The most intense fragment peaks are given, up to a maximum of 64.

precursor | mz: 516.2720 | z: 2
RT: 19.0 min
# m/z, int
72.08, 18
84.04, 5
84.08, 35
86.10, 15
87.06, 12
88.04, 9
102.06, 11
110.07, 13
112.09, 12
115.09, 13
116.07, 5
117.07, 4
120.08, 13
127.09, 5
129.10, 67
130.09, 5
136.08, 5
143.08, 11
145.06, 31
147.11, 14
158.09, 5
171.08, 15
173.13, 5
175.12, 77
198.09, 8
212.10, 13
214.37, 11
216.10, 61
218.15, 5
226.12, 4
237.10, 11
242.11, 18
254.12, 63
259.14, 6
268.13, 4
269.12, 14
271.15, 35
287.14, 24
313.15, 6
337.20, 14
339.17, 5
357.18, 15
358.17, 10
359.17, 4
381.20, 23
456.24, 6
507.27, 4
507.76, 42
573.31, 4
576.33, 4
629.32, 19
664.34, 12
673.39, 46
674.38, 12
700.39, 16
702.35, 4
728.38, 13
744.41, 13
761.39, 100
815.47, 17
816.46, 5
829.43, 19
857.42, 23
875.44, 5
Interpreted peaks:
y1 175.12
y6 664.34
y7 761.39
y7^2 381.20
b2 271.15
b6 629.32
b7 728.38
b8 857.42
y1-NH3 158.09
y2-NH3 287.14
b2-NH3 254.12
a1 87.06
a7 700.39
a8 829.43
parent-H2O^2 507.27
parent-NH3^2 507.76
PGG internal 212.10
PGGF internal 359.17
immonium V 72.08
immonium E-H2O 84.04
immonium E 102.06
immonium R-NH3 112.09
immonium F 120.08
Candidate: NRPGGFVER
Match confidence: firm, 99%
Modified residues: none
Explained intensity: 50%
Cleavages seen: 5 of 8
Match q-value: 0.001
Stretches of unproven order: N1-R2, G4-F6
Likely co-fragmented peptide: SGAAAPSTAVAK (2+, m/z 515.78): b2 145.06, y1 147.11, b3 216.10, y2 218.15, b5 358.17, y6 576.33, y7 673.39

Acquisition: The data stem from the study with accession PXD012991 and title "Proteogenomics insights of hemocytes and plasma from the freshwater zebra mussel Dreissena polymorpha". The sample material stems from Dreissena polymorpha. The proteins underwent trypsin digestion. Acquired on Q Exactive.